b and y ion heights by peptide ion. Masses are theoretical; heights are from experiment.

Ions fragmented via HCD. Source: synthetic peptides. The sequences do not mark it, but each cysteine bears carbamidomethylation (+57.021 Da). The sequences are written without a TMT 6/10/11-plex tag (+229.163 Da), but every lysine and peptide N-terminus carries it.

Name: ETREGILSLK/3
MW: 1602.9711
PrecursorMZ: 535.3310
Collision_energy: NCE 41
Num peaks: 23
308.684 190 b3(2+)
359.213 420 b1
373.206 50 b4(2+)
376.276 809 y1
401.716 200 b5(2+)
401.784 70 y5(2+)
458.258 190 b6(2+)
460.260 110 b2
489.360 500 y2
514.801 110 b7(2+)
558.317 280 b8(2+)
572.866 40 y8(2+)
576.392 999 y3
614.859 80 b9(2+)
623.390 480 y9(2+)
689.476 480 y4
802.426 50 b5
802.560 50 y5
859.581 110 y6
915.510 80 b6
988.624 110 y7
1028.594 60 b7
1115.626 70 b8

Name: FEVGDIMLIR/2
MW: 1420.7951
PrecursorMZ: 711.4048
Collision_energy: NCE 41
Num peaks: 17
175.119 559 y1
288.203 70 y2
377.239 170 b1
401.287 50 y3
506.281 320 b2
532.328 60 y4
605.350 110 b3
645.412 649 y5
662.371 70 b4
760.439 30 y6
777.398 999 b5
817.460 90 y7
890.482 400 b6
916.528 160 y8
1021.523 270 b7
1045.571 100 y9
1134.607 50 b8

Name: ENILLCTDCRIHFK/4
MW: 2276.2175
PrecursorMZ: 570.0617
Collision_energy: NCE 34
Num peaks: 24
330.705 30 y3(2+)
359.213 20 b1
363.878 40 y6(3+)
376.276 150 y1
435.903 40 y8(3+)
465.298 20 y5(2+)
473.256 380 b2
489.246 150 y9(3+)
523.344 120 y2
526.941 110 y10(3+)
545.313 370 y6(2+)
564.636 40 y11(3+)
586.340 939 b3
602.827 140 y7(2+)
653.350 490 y8(2+)
660.403 40 y3
699.424 490 b4
733.366 999 y9(2+)
752.876 30 b10(2+)
773.487 10 y4
789.908 779 y10(2+)
809.418 40 b11(2+)
812.508 160 b5
846.450 100 y11(2+)

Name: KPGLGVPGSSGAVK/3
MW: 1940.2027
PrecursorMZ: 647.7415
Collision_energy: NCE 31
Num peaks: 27
294.218 70 b1(2+)
376.276 170 y1
427.797 60 b4(2+)
456.308 330 b5(2+)
466.274 699 y8(2+)
475.344 120 y2
505.842 999 b6(2+)
515.808 20 y9(2+)
546.381 60 y3
554.368 20 b7(2+)
582.879 70 b8(2+)
587.428 190 b1
603.403 150 y4
669.911 60 b10(2+)
677.898 70 y13(2+)
690.435 120 y5
698.422 40 b11(2+)
733.940 80 b12(2+)
777.467 90 y6
783.474 40 b13(2+)
834.488 140 y7
854.586 30 b4
911.608 120 b5
931.541 759 y8
1010.676 430 b6
1087.631 30 y10
1354.789 50 y13

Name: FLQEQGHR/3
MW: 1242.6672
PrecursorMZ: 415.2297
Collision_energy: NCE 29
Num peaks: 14
156.593 40 y2(2+)
175.119 280 y1
185.103 70 y3(2+)
249.133 40 y4(2+)
312.178 80 y2
369.199 649 y3
377.239 999 b1
490.323 949 b2
497.258 450 y4
618.381 460 b3
626.300 370 y5
747.424 210 b4
754.359 50 y6
875.482 10 b5

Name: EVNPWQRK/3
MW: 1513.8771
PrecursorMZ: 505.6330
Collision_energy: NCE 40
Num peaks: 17
266.692 30 y2(2+)
330.721 20 y3(2+)
359.213 360 b1
376.276 679 y1
423.761 20 y4(2+)
458.281 370 b2
472.287 170 y5(2+)
529.309 80 y6(2+)
572.324 999 b3
578.843 160 y7(2+)
660.435 50 y3
669.377 70 b4
846.515 30 y4
855.456 100 b5
943.568 80 y5
983.515 50 b6
1057.610 40 y6

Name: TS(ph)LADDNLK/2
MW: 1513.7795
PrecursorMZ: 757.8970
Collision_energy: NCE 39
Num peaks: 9
331.218 420 b1
376.276 999 y1
489.360 310 y2
498.216 40 b2
603.403 629 y3
718.430 699 y4
833.457 170 y5
904.494 170 y6
1017.578 80 y7

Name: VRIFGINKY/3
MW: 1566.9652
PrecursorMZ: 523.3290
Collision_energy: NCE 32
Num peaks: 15
182.081 58 y1
243.174 173 b2(2+)
401.760 96 b5(2+)
458.303 135 b6(2+)
515.324 135 b7(2+)
539.339 442 y2
620.374 58 y8(2+)
653.382 999 y3
766.466 135 y4
802.514 58 b5
823.488 307 y5
915.598 77 b6
970.556 135 y6
1029.641 96 b7
1083.640 77 y7

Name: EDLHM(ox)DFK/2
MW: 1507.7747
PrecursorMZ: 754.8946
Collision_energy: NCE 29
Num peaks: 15
359.213 180 b1
376.276 170 y1
474.240 759 b2
518.278 40 y6(2+)
523.344 999 y2
587.324 290 b3
638.371 210 y3
724.383 240 b4
785.406 130 y4
871.418 60 b5
922.465 519 y5
986.445 519 b6
1035.549 280 y6
1133.513 60 b7
1150.576 110 y7